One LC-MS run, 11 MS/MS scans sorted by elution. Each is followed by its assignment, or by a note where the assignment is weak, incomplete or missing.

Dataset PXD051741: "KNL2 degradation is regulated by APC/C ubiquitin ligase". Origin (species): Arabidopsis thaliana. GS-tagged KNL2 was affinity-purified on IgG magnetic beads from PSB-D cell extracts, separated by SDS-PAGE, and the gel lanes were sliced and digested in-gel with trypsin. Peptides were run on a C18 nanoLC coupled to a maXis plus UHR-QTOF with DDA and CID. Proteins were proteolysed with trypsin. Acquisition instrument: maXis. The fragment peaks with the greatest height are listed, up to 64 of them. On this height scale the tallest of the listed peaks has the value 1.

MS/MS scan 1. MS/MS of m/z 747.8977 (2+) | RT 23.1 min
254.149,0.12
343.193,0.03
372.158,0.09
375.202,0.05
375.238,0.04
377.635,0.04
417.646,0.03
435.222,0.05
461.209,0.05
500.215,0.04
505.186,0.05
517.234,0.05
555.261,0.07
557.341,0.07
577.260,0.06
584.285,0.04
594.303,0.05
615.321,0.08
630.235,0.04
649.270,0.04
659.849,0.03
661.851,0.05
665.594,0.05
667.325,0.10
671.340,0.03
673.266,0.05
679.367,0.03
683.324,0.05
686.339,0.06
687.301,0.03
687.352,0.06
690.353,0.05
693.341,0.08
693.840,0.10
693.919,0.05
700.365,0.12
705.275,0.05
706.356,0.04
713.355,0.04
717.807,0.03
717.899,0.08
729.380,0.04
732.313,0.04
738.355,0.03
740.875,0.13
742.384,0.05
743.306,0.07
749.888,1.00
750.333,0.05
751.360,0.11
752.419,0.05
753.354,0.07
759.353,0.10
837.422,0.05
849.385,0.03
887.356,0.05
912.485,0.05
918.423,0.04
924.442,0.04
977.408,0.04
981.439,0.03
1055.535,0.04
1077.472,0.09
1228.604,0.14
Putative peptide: TKVELSHPDAELR
Probability correct: 0.90
Order not fixed by the main ion series: T1-L5, P8-R13
Assignments:
y(6): 700.37
y(7): 837.42
y(8): 924.44
y(6)-NH3: 683.32

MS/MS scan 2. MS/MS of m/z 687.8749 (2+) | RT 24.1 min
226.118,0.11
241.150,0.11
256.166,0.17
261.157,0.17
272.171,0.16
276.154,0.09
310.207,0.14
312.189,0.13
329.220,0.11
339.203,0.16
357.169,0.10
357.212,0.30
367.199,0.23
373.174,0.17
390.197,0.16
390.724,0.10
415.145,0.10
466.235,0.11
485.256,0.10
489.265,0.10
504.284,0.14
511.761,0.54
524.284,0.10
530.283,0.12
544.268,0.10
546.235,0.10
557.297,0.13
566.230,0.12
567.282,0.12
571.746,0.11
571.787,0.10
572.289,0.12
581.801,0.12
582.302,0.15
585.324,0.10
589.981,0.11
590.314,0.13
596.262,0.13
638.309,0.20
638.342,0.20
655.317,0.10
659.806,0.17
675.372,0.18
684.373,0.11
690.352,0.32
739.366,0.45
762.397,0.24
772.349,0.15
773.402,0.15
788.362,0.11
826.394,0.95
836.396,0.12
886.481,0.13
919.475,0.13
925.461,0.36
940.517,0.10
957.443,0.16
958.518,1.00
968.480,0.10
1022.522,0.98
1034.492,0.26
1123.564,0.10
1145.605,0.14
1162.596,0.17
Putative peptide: VLKDETSLVENK
Probability correct: 0.90
Order not fixed by the main ion series: T6-S7, N11-K12
Assignments:
y(2): 261.16
y(3): 390.20
y(4): 489.27
y(8): 919.48
y(9): 1034.49
y(10): 1162.60
y(10)^2: 581.80
y(11)^2: 638.34
b(5): 585.32
b(7): 773.40
b(8): 886.48
y(3)-NH3: 373.17
y(10)^2 iso1: 582.30

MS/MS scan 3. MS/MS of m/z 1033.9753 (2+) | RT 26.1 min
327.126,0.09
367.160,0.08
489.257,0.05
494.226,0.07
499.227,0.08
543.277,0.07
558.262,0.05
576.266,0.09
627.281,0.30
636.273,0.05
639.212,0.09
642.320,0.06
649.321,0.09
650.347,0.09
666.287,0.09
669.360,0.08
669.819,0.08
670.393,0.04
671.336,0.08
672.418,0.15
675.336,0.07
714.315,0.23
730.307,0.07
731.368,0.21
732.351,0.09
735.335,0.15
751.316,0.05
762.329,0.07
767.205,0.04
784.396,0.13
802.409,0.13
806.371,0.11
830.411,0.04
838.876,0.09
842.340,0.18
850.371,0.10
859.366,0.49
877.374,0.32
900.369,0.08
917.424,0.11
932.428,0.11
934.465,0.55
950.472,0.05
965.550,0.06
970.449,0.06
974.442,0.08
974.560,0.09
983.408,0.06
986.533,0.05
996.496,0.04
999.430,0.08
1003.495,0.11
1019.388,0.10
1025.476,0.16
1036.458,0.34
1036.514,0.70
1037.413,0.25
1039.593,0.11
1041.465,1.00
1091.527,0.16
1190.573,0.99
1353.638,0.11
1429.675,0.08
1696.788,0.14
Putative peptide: NQQQQSYPSSLASANSSNR
Probability correct: 0.90
Order not fixed by the main ion series: N1-Q3, S9-L11, S13-R19
Assignments:
y(7): 735.34
y(8): 806.37
y(12): 1190.57
y(13): 1353.64
y(16): 1696.79
b(4): 499.23
b(5): 627.28
b(6): 714.32
b(7): 877.37
b(8): 974.44
b(7)-H2O: 859.37
p-NH3^2: 1025.48
int PSSLAS: 543.28

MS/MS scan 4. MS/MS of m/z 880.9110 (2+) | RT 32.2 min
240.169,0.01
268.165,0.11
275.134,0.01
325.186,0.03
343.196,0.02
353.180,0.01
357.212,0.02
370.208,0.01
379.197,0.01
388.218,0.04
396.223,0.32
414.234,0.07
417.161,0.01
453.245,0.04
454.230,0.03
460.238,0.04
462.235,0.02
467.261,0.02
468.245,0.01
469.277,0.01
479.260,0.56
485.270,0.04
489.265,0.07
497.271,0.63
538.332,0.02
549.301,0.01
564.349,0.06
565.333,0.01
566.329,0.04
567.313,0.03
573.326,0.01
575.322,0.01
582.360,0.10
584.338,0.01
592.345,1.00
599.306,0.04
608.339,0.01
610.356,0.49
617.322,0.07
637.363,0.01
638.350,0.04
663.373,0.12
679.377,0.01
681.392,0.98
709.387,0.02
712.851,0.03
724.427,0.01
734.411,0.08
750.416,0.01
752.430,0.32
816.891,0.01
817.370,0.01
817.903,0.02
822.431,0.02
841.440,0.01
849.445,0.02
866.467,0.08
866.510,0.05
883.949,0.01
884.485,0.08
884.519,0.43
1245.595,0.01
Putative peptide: DTAEVQEETANIPESK
Probability correct: 0.90
Order not fixed by the main ion series: D1-E4, Q6-N11, P13-K16
Assignments:
y(4): 460.24
y(5): 573.33
y(11): 1245.60
b(4): 417.16
y(8)-H2O: 841.44

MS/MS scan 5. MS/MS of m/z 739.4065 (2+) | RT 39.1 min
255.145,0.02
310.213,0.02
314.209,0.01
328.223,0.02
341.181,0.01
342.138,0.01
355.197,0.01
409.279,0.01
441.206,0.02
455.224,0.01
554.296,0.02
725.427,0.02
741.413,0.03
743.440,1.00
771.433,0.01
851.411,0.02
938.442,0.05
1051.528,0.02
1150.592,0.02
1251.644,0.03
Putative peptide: IITVLSGSSSGLSEK
Probability correct: 0.90
Order not fixed by the main ion series: G7-K15
Assignments:
y(9): 851.41
y(10): 938.44
y(11): 1051.53
y(12): 1150.59
y(13): 1251.64
b(3): 328.22
b(3)-H2O: 310.21
b(4)-H2O: 409.28

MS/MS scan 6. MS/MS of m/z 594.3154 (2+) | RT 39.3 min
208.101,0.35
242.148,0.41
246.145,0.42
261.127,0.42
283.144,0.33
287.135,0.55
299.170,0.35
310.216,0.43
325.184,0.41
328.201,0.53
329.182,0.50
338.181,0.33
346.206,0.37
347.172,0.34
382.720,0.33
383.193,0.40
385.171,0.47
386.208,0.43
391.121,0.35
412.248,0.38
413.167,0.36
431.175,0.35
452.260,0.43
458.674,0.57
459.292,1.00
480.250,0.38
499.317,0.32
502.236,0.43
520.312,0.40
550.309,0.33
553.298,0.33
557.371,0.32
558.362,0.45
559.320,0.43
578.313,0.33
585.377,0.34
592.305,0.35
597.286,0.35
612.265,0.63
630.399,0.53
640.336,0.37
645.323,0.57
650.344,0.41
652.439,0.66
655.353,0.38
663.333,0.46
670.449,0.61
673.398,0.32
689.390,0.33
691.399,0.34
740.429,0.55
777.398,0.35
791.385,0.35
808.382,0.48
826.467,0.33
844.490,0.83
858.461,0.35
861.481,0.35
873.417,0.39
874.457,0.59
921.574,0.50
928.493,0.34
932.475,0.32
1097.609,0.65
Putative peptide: DDLSQAVLQAK
Probability correct: 0.99
Order not fixed by the main ion series: D1-L3, Q5-A6, Q9-K11
Assignments:
y(3): 346.21
y(4): 459.29
y(5): 558.36
y(8): 844.49
b(4): 431.18
y(3)-NH3: 329.18
y(7)-NH3: 740.43
b(4)-H2O: 413.17
b(6)-H2O: 612.27

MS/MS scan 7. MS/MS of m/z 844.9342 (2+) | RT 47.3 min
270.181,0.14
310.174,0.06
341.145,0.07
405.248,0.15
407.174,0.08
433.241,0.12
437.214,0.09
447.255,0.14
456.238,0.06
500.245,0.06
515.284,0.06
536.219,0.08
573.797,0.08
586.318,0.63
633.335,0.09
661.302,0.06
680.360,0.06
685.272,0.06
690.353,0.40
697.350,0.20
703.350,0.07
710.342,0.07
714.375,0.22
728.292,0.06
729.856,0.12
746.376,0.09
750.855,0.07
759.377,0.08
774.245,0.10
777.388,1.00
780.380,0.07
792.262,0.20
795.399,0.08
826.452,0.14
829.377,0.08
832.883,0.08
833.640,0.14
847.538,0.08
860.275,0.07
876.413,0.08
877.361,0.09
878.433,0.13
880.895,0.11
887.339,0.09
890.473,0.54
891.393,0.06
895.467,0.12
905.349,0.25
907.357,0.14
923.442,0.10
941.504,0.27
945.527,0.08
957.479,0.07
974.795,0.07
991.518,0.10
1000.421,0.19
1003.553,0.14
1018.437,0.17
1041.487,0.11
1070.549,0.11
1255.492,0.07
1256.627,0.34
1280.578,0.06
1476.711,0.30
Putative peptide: VIGYWENIQPENVK
Probability correct: 0.99
Order not fixed by the main ion series: N7-I8, P10-K14
Assignments:
y(5): 586.32
y(6): 714.38
y(8): 941.50
y(9): 1070.55
y(10): 1256.63
y(11)^2: 710.34
y(12): 1476.71
y(13)^2: 795.40
b(3): 270.18
b(4): 433.24
y(6)-NH3: 697.35
y(12)-H2O^2: 729.86
b(8)-H2O: 957.48
a(4): 405.25
int PEN: 341.15
int GYW: 407.17

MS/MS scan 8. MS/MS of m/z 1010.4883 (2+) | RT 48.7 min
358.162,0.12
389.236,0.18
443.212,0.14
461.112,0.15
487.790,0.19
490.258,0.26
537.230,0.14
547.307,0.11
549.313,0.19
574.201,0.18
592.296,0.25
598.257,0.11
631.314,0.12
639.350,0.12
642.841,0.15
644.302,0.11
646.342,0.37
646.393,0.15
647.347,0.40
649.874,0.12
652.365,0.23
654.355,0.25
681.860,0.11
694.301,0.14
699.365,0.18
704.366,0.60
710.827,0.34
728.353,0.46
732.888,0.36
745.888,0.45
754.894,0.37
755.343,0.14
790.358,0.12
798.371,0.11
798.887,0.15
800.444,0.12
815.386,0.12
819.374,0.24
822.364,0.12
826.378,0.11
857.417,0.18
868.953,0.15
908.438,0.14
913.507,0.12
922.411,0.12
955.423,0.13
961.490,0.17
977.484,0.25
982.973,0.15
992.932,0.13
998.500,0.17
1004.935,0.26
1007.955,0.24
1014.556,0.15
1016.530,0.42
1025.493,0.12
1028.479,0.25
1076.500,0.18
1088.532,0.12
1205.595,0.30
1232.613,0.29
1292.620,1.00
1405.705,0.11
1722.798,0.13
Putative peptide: NAIDSNISLDDDTVASIEK
Probability correct: 0.90
Order not fixed by the main ion series: N1-N6, L9-D10, D11-V14, A15-S16, I17-K19
Assignments:
y(3): 389.24
y(5): 547.31
y(9): 977.48
y(11): 1205.60
y(12): 1292.62
y(13): 1405.71
b(7): 728.35
b(8): 815.39
b(6)-NH3: 598.26
b(8)-NH3: 798.37
b(10)-H2O: 1025.49

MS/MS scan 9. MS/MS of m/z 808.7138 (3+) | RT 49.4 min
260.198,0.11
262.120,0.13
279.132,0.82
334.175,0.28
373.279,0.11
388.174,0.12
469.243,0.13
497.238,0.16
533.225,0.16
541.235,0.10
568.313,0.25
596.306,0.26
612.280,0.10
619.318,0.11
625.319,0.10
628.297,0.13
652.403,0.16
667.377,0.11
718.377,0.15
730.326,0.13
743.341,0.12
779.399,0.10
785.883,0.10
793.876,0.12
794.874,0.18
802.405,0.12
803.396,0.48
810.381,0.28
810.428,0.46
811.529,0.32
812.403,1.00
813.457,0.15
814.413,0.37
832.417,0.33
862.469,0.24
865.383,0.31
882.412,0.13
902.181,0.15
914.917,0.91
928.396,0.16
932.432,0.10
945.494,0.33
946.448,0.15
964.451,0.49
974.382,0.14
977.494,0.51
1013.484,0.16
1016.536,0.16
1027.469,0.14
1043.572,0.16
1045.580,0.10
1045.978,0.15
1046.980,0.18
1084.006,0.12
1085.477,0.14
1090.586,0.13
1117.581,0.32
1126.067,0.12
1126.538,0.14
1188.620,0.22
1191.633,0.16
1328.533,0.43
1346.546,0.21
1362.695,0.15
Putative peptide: YGLYVVDEANIETHGM[+15.9949]VPMNR
Probability correct: 0.45
Close rivals: YGLYVVDEANIETHGMVPM[+15.9949]NR [0.40]
The doubt is over which residue is modified.
Protein match: Beta-galactosidase (lacZ, P00722)
Assignments, taking the likeliest candidate:
y(15)^2: 865.38
y(16)^2: 914.92
y(17)^2: 964.45
y(18)^2: 1045.98
b(3): 334.18
b(4): 497.24
b(5): 596.31
b(14)-H2O^2: 793.88
a(4): 469.24
a(5): 568.31

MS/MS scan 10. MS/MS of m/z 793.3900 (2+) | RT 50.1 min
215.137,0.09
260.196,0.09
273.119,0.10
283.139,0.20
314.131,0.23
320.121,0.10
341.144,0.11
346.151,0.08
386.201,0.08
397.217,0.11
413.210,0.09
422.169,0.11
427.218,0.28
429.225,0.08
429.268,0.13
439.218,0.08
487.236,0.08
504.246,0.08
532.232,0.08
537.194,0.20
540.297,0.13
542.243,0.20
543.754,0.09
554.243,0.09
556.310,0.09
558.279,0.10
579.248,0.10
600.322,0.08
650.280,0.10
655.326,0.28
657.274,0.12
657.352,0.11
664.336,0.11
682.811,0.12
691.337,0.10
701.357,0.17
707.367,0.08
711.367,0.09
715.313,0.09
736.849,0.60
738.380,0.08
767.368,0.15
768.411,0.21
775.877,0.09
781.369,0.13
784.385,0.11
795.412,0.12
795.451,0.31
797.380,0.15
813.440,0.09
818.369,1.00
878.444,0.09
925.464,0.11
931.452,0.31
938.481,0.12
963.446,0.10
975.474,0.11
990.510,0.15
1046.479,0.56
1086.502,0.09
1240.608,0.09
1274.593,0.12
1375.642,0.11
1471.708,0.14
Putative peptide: IPTDIDLPAIDC[+57.0215]DK
Probability correct: 0.99
Order not fixed by the main ion series: P8-A9, C12-K14
Assignments:
y(3): 422.17
y(4): 537.19
y(5): 650.28
y(7): 818.37
y(8): 931.45
y(9): 1046.48
y(11): 1274.59
y(12): 1375.64
y(13)^2: 736.85
b(4): 427.22
b(5): 540.30
b(6): 655.33
b(7): 768.41
p-H2O^2: 784.39
int PTD: 314.13
int PTDID: 542.24

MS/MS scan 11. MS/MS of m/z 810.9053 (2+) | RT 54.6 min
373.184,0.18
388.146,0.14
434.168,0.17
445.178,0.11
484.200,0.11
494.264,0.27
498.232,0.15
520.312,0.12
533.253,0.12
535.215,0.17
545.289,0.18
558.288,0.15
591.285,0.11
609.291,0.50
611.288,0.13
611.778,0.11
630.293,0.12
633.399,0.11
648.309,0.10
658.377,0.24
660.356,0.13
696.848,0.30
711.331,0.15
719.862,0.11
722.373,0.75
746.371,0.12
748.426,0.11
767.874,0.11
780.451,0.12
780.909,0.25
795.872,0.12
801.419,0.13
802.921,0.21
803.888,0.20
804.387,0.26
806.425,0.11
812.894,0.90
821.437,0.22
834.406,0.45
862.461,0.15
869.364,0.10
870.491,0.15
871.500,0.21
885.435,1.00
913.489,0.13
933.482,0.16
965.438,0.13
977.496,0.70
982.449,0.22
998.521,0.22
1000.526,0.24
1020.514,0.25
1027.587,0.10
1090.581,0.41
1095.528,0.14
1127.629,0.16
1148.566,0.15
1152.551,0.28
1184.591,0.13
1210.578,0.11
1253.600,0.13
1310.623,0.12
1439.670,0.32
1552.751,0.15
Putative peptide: LDPFQSVSVAC[+57.0215]LER
Probability correct: 0.90
Order not fixed by the main ion series: L1-D2, P3-F4, S8-V9, A10-R14
Assignments:
y(5): 648.31
y(7): 834.41
y(8): 933.48
y(9): 1020.51
y(10): 1148.57
y(12)^2: 696.85
y(5)-H2O: 630.29